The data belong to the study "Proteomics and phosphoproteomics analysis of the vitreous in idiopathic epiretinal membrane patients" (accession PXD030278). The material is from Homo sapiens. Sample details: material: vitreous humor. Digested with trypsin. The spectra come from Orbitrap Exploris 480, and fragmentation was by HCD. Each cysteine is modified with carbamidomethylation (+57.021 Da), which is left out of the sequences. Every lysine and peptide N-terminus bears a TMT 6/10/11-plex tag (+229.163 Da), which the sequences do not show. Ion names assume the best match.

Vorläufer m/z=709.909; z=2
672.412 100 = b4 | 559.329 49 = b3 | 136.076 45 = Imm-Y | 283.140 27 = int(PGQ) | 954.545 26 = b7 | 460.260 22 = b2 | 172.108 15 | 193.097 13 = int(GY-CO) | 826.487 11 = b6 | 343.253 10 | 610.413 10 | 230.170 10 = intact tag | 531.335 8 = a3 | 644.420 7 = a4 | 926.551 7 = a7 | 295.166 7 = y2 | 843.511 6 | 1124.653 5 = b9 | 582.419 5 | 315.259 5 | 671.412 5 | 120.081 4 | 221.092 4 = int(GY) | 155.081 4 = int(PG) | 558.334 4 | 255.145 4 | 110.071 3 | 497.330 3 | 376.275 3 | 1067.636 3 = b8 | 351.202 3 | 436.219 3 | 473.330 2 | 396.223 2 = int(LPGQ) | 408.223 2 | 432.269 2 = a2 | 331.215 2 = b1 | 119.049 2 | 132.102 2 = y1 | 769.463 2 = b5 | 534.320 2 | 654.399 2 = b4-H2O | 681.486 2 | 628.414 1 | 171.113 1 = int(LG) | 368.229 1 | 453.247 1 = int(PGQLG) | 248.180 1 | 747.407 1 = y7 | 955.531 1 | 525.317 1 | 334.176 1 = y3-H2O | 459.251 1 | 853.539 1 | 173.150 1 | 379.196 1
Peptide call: TEVLPGQLGYL (prob. 0.99)
Modified residues: only the fixed ones | Elemental formula: C63[13C]4H108N13[15N]O19 | Protein match: Retinol-binding protein 3 (RBP3, P10745) | Position in protein: 736-746 | Order not fixed by the main ion series: none